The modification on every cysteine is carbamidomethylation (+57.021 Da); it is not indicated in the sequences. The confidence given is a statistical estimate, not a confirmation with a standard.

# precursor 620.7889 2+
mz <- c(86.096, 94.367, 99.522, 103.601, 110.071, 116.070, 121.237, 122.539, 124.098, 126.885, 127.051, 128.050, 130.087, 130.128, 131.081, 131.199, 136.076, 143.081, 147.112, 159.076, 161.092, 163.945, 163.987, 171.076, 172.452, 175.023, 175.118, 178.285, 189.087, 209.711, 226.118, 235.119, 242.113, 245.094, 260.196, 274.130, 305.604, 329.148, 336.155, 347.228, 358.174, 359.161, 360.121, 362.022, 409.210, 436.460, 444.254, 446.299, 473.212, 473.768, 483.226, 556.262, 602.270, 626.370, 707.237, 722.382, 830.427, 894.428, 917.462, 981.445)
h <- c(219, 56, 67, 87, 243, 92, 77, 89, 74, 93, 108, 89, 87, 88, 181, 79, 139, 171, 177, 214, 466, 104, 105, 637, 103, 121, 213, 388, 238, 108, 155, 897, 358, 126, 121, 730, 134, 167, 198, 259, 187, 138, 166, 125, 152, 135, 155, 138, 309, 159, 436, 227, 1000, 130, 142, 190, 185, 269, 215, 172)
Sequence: TSASGDEM(ox)VSLK
Confidence: secure, 99%
Formula: C49H85N13O22S; Calculated monoisotopic mass: 1239.5653 Da; Intensity explained: 31%; Backbone bonds with an ion: 8 of 11; Protein's organism: Homo sapiens; Precursor neutral mass: 1239.563 Da; Peptide ends: one end was not made by the enzyme
Explained peaks:
147.11 y1 +K
260.20 y2 +L
347.23 y3 +S
446.30 y4 +V
722.38 y6 +EM(ox)
894.43 y8 +GD
981.45 y9 +S
189.09 b2 +TS
130.09 y1-NH3
830.43 y8-CH4SO
917.46 y9-CH4SO
171.08 b2-H2O
242.11 b3-H2O
329.15 b4-H2O
161.09 a2
86.10 imm(L/I)

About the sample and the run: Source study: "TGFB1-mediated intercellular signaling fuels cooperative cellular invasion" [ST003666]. The material is from Homo sapiens. Experimental condition: material: conditioned medium; strain: leader subpopulation. The digestion used trypsin. These are HCD spectra acquired on Thermo Orbitrap Fusion Lumos Tribrid.